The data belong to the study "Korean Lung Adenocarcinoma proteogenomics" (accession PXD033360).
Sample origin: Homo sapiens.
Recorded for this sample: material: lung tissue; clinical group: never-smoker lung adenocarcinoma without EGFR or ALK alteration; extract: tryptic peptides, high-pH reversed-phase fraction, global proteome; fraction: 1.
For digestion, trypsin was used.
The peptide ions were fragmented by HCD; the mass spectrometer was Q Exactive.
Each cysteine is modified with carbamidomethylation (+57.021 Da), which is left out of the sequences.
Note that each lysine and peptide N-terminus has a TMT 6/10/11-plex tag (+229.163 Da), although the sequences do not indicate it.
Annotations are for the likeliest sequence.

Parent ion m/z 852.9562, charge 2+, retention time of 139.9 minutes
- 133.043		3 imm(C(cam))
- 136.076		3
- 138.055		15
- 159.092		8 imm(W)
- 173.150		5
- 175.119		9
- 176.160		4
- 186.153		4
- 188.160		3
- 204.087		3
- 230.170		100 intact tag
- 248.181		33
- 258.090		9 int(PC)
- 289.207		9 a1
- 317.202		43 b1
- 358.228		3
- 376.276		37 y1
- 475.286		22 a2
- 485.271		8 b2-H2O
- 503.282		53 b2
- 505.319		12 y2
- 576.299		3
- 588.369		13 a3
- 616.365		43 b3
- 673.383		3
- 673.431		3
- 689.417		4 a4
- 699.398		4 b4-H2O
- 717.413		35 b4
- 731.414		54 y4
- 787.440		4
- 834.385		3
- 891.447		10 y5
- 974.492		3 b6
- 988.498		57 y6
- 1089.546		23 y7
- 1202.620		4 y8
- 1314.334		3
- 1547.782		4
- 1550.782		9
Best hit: SWITPCPEEK
Probability: 99%
Other contenders: none close
Theoretical neutral mass: 1703.8958 Da
Error: +1.2 ppm
Bonds covered: 8 of 9
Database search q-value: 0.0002
Taxon: Homo sapiens
Residues whose order the peaks leave open: P7-E8